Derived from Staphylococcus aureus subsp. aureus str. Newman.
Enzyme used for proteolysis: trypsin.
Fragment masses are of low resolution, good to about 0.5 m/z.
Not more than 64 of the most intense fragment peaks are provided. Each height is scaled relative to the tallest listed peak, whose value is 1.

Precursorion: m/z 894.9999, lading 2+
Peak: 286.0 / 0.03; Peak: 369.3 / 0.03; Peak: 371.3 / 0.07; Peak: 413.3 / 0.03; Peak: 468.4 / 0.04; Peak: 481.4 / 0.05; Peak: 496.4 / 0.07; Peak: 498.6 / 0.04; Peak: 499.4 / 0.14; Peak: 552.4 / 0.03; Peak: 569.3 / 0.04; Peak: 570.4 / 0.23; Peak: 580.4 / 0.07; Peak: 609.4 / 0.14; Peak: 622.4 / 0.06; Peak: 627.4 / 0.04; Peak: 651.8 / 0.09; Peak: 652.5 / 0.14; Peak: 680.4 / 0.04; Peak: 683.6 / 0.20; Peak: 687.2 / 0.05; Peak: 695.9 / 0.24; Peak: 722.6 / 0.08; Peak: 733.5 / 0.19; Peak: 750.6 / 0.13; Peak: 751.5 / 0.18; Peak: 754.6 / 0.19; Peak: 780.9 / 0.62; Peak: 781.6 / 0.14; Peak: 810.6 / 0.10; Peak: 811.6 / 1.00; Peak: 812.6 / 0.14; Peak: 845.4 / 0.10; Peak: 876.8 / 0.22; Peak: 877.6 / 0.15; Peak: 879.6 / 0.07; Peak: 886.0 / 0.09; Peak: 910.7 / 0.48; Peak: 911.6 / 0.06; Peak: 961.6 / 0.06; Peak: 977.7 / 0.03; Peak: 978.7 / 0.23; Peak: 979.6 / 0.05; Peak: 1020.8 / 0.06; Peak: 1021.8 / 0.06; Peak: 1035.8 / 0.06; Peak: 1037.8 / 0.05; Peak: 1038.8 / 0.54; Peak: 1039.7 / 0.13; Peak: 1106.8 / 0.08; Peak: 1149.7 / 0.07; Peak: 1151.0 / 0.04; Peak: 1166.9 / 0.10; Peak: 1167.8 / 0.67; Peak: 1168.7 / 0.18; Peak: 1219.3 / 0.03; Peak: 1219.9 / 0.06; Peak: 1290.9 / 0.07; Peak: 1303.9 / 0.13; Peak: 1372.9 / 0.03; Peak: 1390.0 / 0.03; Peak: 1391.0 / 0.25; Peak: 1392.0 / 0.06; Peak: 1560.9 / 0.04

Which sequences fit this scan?
VEGISK[Label:13C(6)15N(2)]EQVGALASNIR[Label:13C(6)15N(4)]
How sure: 0.99
Other possibilities: none found

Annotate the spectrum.
811.6 y8+; 1167.8 y11+; 780.9 y15++; 1038.8 y10+; 910.7 y9+; 1391.0 y13+; 695.9 y13++; 570.4 y5+; 978.7 b9+; 683.6 y6+; 733.5 b7-H2O+; 754.6 y7+; 1168.7 y11+ iso1; 751.5 b7+; 812.6 y8+ iso1; 652.5 y12++; 499.4 y4+; 1303.9 y12+; 1039.7 y10+ iso1; 886.0 parent-H2O++; 1106.8 b11+; 879.6 b8+; 371.3 a4+; 1290.9 b13+; 1149.7 y11-H2O+; 1392.0 y13+ iso1; 622.4 b6+; 1020.8 y10-H2O+; 1219.9 b12+; 911.6 y9+ iso1; 961.6 b9-NH3+; 1035.8 b10+; 979.6 b9+ iso1; 481.4 y4-H2O+; 468.4 b5-H2O+; 1560.9 y15+; 552.4 y5-H2O+; 1372.9 y13-H2O+

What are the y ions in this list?
y4, y5, y6, y7, y8, y9, y10, y11, y12, y13 and y15.

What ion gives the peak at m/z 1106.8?
At m/z 1106.8 the ion is b11+, which denotes the first 11 residues (VEGISKEQVGA), charge 1+.